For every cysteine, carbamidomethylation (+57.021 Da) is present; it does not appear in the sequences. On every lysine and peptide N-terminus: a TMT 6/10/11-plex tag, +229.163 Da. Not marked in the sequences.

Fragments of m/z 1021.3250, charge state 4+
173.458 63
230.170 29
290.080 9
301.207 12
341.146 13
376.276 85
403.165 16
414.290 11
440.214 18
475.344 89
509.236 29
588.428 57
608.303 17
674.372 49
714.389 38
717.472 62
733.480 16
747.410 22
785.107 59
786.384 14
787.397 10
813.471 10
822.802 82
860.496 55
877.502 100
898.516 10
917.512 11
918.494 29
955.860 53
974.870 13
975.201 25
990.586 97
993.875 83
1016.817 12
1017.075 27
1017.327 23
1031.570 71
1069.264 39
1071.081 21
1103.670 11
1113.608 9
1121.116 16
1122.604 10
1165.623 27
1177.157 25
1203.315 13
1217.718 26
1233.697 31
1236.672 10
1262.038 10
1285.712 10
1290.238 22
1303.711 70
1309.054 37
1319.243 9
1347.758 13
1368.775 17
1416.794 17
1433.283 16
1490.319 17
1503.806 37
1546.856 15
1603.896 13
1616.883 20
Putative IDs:
- AIMGSGKEDYTGKDVLILGGGDGGILCEIVK	high, 99%
Elemental formula: C169[13C]16H309N39[15N]4O54S2; Backbone bonds with an ion: 20 of 30
Interpreted peaks:
173.458 63 none
230.170 29 whole tag
290.080 9 int. CE
301.207 12 b1
341.146 13 none
376.276 85 y1
403.165 16 int. LCE
414.290 11 b2
440.214 18 none
475.344 89 y2
509.236 29 none
588.428 57 y3
608.303 17 none
674.372 49 b9^2+
714.389 38 b14^3+
717.472 62 y4
733.480 16 none
747.410 22 b15^3+
785.107 59 b16^3+
786.384 14 none
787.397 10 none
813.471 10 none
822.802 82 b17^3+
860.496 55 b18^3+
877.502 100 y5
898.516 10 b20^3+
917.512 11 b21^3+
918.494 29 none
955.860 53 b22^3+
974.870 13 b23^3+
975.201 25 b23^3+ 13C
990.586 97 y6
993.875 83 b24^3+
1016.817 12 p-18^4+
1017.075 27 p-17^4+
1017.327 23 p-17^4+ 13C
1031.570 71 b25^3+
1069.264 39 b26^3+
1071.081 21 b14^2+
1103.670 11 b7
1113.608 9 none
1121.116 16 none
1122.604 10 b27^3+
1165.623 27 b28^3+
1177.157 25 b16^2+
1203.315 13 b29^3+
1217.718 26 y9
1233.697 31 b17^2+
1236.672 10 none
1262.038 10 none
1285.712 10 none
1290.238 22 b18^2+
1303.711 70 none
1309.054 37 none
1319.243 9 none
1347.758 13 none
1368.775 17 none
1416.794 17 y23-18^2+
1433.283 16 b22^2+
1490.319 17 b24^2+
1503.806 37 y13
1546.856 15 b25^2+
1603.896 13 none
1616.883 20 y14

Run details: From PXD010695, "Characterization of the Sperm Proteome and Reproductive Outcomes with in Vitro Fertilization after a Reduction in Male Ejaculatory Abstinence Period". The sample was obtained from Homo sapiens. Sample details: material: sperm from semen; clinical group: normal. The protease here was trypsin. These are HCD spectra acquired on Orbitrap Fusion.